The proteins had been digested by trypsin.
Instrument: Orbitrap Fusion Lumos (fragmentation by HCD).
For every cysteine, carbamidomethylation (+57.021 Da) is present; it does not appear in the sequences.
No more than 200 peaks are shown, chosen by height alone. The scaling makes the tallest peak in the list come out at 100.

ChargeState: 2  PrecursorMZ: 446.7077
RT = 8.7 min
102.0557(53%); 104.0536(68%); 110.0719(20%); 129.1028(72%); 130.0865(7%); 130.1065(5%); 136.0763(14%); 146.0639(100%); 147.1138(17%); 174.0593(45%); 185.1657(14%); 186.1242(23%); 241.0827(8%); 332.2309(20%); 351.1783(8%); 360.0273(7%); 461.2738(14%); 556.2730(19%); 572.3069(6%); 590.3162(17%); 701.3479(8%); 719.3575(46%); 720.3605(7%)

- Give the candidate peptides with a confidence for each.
  (ac)-MEEEGKK, confident

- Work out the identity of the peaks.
  102.0557 immonium E | 104.0536 immonium M | 129.1028 y1-H2O | 130.0865 y1-NH3 | 130.1065 y1-H2O M+1 | 146.0639 a1 | 147.1138 y1 | 174.0593 b1 | 186.1242 internal GK | 332.2309 y3 | 351.1783 y6-H2O²⁺ | 461.2738 y4 | 572.3069 y5-H2O | 590.3162 y5 | 701.3479 y6-H2O | 719.3575 y6 | 720.3605 y6 M+1

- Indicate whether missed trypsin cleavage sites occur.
  1; cleavage was missed after K6.

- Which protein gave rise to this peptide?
  Cerebral cavernous malformations 2 protein (CCM2, Q9BSQ5), residues 1 to 7.

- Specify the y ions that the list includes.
  y1, y3, y4, y5 and y6.

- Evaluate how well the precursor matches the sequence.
  m/z (calc) = 446.7077; error = +0.1 ppm.